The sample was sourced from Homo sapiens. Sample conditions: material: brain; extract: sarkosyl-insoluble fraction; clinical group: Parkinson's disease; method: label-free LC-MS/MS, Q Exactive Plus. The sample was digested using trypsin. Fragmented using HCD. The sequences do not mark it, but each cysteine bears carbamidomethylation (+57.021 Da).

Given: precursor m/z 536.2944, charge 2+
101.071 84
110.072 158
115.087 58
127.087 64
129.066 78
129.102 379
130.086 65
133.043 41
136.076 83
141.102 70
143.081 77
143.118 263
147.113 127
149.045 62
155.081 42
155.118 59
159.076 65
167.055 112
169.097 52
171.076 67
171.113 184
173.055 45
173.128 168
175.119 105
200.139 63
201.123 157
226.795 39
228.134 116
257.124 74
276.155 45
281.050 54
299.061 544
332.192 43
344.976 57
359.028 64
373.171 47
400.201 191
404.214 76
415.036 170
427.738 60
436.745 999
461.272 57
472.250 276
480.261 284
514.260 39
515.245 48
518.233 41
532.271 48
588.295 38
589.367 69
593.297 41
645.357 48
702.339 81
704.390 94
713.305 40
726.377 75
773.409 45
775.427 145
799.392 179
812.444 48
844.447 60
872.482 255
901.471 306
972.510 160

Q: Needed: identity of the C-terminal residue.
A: Glutamate (E)

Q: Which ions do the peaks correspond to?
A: 276.155: y2 +KE, 404.214: y4 +GA, 532.271: y5 +Q, 645.357: y6 +I, 773.409: y7 +Q, 844.447: y8 +A, 901.471: y9 +G, 972.510: y10 +A, 171.113: b2 +VA, 228.134: b3 +G, 514.260: y5-H2O, 515.245: y5-NH3, 143.118: a2, 200.139: a3, 101.071: immonium Q

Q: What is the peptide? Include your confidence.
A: VAGAQIQGAKE
Assignment confidence: 0.99